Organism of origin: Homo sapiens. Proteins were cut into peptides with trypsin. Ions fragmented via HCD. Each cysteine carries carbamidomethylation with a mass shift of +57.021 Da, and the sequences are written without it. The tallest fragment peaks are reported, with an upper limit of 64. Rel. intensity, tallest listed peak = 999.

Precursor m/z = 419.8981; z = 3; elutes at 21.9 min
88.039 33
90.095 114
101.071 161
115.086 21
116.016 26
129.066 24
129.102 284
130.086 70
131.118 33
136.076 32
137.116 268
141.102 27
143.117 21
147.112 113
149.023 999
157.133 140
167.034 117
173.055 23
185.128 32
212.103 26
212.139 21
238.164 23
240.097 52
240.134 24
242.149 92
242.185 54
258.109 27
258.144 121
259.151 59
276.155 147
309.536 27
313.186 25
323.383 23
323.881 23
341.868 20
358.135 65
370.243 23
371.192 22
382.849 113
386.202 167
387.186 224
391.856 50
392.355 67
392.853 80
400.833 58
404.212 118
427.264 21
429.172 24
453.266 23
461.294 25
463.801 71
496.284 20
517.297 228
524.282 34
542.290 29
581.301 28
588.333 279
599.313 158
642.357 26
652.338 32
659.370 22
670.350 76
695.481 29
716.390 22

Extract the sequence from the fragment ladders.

Precursor m/z 419.8981, charge 3+, neutral mass 1256.672 Da.

y ions: C-terminus first, starting mass water plus a proton (19.018):
y1 147.112: +128.094 = K
y2 276.155: +129.043 = E
y3 404.212: +128.057 = Q
y4 517.297: +113.085 = L/I
y5 588.333: +71.036 = A
y6 659.370: +71.037 = A
y7 716.390: +57.020 = G
Last y ion to MH+: 541.29 = an open gap

The b-ion series, read from the N-terminus, with a start of 1.007 (one proton):
b2 242.185: +241.178 = a gap that could be K + L/I
b3 370.243: +128.058 = Q
b4 427.264: +57.021 = G
b5 542.290: +115.026 = D
b6 599.313: +57.023 = G
b7 670.350: +71.037 = A

The steps fix [241.178 Da]QGDGAALQEK, where a mass stands for residues that they leave open. Mass does not tell L from I, so L stands for either.

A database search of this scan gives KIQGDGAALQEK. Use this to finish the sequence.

- KI: calculated 241.179, observed 241.178
The whole peptide comes to 1256.672 Da, against 1256.672 measured.

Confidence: 0.99
Assignments: imm(D) 88.039; imm(Q) 101.071; y1-H2O 129.102; y1-NH3 130.086; y1 147.112; b2 242.185; y2-H2O 258.144; y4 2+ 259.151; y2 276.155; internal ALQ 313.186; internal QGDG 358.135; b3 370.243; b8 2+ 371.192; y3-H2O 386.202; y3-NH3 387.186; y3 404.212; b4 427.264; y4 517.297; b5-H2O 524.282; b5 542.290; b6-H2O 581.301; y5 588.333; b6 599.313; a7 642.357; b7-H2O 652.338; y6 659.370; b7 670.350; y7 716.390